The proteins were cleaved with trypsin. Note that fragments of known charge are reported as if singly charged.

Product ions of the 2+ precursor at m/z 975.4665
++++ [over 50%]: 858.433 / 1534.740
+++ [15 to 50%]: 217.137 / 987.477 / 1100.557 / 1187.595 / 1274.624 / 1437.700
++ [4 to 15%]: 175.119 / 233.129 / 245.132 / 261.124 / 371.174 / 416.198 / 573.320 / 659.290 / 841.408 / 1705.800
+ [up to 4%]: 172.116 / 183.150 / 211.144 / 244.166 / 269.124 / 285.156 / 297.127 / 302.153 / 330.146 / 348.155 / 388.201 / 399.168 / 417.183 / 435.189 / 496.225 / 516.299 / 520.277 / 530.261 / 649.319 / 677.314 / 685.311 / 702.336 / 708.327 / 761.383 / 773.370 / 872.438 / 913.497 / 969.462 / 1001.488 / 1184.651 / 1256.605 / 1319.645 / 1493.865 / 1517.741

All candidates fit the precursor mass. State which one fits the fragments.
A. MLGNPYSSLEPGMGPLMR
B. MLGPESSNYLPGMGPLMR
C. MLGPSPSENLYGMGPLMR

Answer: A
b and y ions matched to peaks: 15 for A, 8 for B and 7 for C.

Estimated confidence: 99%
Fragment assignments: {"175.12": "y1", "516.30": "y4", "573.32": "y5", "761.38": "y7", "858.43": "y8", "987.48": "y9", "1100.56": "y10", "1187.60": "y11", "1274.62": "y12", "1437.70": "y13", "1534.74": "y14", "1705.80": "y16", "245.13": "b2", "302.15": "b3", "416.20": "b4", "841.41": "y8-NH3", "969.46": "y9-H2O", "1256.61": "y12-H2O", "399.17": "b4-NH3", "496.23": "b5-NH3", "659.29": "b6-NH3", "217.14": "a2", "388.20": "a4", "183.15": "internal-PL-CO", "211.14": "internal-PL", "233.13": "internal-PY-CO", "261.12": "internal-PY", "269.12": "internal-GNP", "285.16": "internal-LGN", "330.15": "internal-PYS-H2O", "348.16": "internal-PYS", "435.19": "internal-PYSS", "677.31": "internal-PYSSLE"}